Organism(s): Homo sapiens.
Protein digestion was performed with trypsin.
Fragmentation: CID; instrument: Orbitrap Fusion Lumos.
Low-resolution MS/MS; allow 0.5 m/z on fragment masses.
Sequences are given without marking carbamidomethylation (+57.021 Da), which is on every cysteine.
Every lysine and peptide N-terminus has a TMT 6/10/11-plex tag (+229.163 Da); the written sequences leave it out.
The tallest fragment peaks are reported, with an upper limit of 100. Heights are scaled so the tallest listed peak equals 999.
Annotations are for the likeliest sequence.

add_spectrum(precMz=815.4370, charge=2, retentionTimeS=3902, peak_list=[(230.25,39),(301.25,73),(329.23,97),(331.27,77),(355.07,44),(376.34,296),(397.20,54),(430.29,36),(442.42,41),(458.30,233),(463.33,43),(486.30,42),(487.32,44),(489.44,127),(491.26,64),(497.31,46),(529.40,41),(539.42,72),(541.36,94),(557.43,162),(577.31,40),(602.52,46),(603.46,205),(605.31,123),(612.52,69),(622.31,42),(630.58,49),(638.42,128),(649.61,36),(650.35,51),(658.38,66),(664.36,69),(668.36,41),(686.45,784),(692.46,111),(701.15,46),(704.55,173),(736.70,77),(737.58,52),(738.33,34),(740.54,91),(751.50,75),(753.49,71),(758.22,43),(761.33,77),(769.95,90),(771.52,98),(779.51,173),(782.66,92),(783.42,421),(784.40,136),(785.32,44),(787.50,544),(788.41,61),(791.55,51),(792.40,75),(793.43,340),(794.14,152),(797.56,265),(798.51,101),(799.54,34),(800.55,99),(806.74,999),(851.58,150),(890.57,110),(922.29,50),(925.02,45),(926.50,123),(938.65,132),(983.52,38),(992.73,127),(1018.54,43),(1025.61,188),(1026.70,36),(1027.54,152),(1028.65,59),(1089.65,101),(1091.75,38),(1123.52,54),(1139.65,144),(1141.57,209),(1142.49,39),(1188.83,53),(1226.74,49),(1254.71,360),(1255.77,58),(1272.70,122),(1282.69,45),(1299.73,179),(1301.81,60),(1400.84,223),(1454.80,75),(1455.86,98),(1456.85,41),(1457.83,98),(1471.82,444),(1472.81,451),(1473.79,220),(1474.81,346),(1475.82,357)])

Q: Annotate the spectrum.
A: 806.74: p-H2O^2, 686.45: y4-H2O, 1254.71: b9, 376.34: y1, 1141.57: b8, 603.46: y3, 1025.61: y7, 1299.73: y9, 704.55: y4, 779.51: b5, 1027.54: b7, 851.58: y5, 1139.65: y8, 938.65: y6, 489.44: y2, 926.50: b6, 605.31: b3, 692.46: b4, 331.27: b1, 761.33: b5-H2O, 664.36: a4, 491.26: b2, 1028.65: b7 13C, 1255.77: b9 13C, 1123.52: b8-H2O, 650.35: y9^2, 1282.69: y9-NH3, 463.33: a2, 577.31: a3, 1142.49: b8 13C, 1026.70: y7 13C

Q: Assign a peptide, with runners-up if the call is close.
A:
1) TCNSSFTNLK 99%

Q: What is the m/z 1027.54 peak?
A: For m/z 1027.54, the assignment is b7: the first 7 residues (TCNSSFT), charge 1+.

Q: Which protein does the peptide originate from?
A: Zinc finger protein Rlf (RLF, Q13129), residues 1316 to 1325.

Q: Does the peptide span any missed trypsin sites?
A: No, none.

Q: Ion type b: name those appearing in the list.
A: b1, b2, b3, b4, b5, b6, b7, b8 and b9.